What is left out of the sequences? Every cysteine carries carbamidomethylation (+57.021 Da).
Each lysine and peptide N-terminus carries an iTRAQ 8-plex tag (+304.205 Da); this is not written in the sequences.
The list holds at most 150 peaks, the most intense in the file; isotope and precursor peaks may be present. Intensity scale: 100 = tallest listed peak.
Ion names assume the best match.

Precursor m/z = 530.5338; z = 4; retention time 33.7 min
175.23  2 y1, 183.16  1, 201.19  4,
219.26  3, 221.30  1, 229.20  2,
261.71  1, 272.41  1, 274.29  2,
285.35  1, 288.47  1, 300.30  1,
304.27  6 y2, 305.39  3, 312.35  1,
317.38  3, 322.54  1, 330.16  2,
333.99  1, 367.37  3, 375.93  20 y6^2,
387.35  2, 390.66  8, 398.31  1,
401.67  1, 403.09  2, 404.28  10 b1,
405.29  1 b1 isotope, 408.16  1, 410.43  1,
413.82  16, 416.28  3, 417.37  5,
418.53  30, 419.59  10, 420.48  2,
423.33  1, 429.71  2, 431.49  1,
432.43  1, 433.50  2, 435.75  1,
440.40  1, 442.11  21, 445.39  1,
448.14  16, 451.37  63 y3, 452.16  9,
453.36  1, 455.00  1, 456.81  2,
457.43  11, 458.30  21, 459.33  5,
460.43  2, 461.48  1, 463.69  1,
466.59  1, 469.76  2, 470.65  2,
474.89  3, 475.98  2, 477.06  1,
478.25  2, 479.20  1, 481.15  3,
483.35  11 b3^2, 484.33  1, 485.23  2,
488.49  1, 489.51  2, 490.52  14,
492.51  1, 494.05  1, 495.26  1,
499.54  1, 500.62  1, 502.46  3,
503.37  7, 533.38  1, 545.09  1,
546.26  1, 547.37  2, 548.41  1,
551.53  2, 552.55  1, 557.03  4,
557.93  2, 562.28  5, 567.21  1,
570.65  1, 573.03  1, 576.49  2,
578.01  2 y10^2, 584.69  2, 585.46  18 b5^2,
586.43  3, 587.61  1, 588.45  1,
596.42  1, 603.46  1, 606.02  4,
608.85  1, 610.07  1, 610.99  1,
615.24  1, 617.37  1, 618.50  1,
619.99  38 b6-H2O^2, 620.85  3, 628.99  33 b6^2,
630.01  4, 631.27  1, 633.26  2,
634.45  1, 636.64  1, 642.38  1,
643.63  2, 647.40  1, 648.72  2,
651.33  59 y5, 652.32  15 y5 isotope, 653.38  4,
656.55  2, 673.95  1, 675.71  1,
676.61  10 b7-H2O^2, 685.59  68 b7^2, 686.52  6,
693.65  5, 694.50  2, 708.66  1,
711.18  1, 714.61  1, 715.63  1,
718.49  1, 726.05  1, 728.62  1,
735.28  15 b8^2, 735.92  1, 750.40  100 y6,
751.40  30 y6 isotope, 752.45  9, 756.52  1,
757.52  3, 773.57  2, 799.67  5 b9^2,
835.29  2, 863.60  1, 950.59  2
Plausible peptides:
* VKEGM[+15.9949]SIVEAM[+15.9949]ER (prob. 98%)
PTMs: oxidation on M5 and oxidation on M11; Calculated monoisotopic mass: 2118.1274 Da; Bond coverage: 10 of 12; Order not fixed by the main ion series: K2-E3, G4-M5

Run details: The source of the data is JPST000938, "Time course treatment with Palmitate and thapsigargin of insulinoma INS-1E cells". In terms of species, the sample is from Rattus rattus. Recorded for this sample: material: INS-1E insulinoma cells; strain: INS-1E. Digested with trypsin. Recorded with CID fragmentation (instrument: LTQ Orbitrap Velos). Expect fragment mass errors of up to 0.5 m/z.